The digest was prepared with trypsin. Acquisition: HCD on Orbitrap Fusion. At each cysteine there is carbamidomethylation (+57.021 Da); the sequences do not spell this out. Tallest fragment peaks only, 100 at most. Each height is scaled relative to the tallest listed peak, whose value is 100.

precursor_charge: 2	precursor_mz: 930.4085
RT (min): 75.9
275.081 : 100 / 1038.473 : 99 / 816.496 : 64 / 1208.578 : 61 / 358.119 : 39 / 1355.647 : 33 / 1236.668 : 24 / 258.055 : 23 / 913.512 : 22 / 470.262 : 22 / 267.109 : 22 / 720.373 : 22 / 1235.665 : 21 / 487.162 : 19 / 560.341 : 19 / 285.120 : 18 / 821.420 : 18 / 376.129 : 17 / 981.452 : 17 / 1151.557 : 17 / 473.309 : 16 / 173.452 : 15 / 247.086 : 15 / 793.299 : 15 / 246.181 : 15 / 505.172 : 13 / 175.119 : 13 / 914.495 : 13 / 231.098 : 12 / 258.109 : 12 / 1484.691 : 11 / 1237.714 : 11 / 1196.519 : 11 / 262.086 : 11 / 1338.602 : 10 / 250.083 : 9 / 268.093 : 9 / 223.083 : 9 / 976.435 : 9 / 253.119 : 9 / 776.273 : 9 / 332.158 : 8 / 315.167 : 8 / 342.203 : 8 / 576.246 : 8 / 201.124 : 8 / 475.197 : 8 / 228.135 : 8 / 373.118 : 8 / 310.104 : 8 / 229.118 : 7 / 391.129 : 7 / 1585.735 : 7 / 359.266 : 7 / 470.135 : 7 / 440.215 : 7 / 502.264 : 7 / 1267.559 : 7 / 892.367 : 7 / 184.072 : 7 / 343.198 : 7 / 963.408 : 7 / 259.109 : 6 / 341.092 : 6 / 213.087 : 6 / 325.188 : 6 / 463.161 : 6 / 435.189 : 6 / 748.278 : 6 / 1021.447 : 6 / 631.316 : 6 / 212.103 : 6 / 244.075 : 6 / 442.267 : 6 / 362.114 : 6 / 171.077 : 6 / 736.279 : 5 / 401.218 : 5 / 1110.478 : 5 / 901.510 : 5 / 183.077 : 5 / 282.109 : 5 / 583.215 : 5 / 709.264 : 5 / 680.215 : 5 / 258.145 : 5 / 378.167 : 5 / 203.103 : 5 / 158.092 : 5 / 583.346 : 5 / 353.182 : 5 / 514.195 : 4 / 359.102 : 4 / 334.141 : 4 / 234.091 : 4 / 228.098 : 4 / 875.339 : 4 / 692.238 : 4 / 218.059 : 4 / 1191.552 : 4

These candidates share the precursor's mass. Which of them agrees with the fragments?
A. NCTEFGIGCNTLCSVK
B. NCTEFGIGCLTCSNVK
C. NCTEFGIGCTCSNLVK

C; NCTEFGIGCTCSNLVK. Number of matched b and y ions: 13 for A, 13 for B and 17 for C.

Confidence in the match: 0.99
Fragment ions: 246.181: y2 +VK, 359.266: y3 +L, 473.309: y4 +N, 560.341: y5 +S, 720.373: y6 +C, 821.420: y7 +T, 981.452: y8 +C, 1038.473: y9 +G, 1151.557: y10 +I, 1208.578: y11 +G, 1355.647: y12 +F, 1484.691: y13 +E, 1585.735: y14 +T, 275.081: b2 +NC, 376.129: b3 +T, 505.172: b4 +E, 709.264: b6 +FG, 1021.447: y9-17, 1191.552: y11-17, 258.055: b2-17, 358.119: b3-18, 359.102: b3-17, 487.162: b4-18, 692.238: b6-17, 247.086: a2, 203.103: int(TE-28), 213.087: int(TE-18), 218.059: int(GC), 228.135: int(NL), 231.098: int(TE), 234.091: int(CT-28), 244.075: int(CT-18), 262.086: int(CT), 315.167: int(SNL), 334.141: int(EFG), 362.114: int(CSN), 373.118: int(CTE-18), 378.167: int(TEF), 391.129: int(CTE), 435.189: int(TEFG), 463.161: int(TCSN), 475.197: int(CSNL)